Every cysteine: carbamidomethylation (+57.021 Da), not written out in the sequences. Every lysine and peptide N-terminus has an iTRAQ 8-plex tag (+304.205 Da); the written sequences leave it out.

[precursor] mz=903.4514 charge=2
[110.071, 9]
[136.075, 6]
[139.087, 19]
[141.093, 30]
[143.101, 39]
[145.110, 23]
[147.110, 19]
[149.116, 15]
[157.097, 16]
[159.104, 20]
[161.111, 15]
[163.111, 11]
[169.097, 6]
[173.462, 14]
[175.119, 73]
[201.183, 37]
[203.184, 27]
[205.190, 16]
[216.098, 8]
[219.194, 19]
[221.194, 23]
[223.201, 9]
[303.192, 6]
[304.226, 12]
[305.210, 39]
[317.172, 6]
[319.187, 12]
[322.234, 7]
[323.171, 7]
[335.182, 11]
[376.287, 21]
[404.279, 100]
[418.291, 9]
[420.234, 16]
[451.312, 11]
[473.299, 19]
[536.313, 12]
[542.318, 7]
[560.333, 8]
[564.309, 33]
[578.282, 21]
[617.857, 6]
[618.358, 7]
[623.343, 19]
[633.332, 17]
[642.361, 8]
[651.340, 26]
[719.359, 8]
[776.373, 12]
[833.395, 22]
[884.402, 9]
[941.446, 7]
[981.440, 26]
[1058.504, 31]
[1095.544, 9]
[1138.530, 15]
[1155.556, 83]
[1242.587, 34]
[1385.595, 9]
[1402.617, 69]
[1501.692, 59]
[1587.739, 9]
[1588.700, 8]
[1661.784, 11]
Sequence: VCSPPQGGGLCVDR (99%)
Modified residues: only the fixed ones
Formula: C67[13C]7H124N23[15N]O24S2
Mass error: +0.9 ppm
Backbone bonds with an ion: 8 of 13
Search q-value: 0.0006
Residues whose order the peaks leave open: P5-Q6, G9-D13
Interpreted peaks:
175.119  y1
305.210  intact tag
323.171  PPQ internal
376.287  a1
404.279  b1
536.313  a2
564.309  b2
578.282  y11++
623.343  a3
633.332  b3-H2O
651.340  b3
719.359  y6
776.373  y7
833.395  y8
1058.504  y10
1138.530  y11-NH3
1155.556  y11
1242.587  y12
1385.595  y13-NH3
1402.617  y13

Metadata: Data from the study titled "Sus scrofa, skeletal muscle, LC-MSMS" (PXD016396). The sample analysed here came from Sus scrofa domesticus. The sample: run type: fraction series; strain: Duroc x Landrace x Large White crossbred; material: longissimus dorsi skeletal muscle; multiplexed diets: control (1.31% lysine), lysine deficiency (0.83% lysine), lysine rescue, pooled reference; fraction: 14. Digestion was done with trypsin. For these measurements the instrument was Orbitrap Fusion and fragmentation was done by HCD.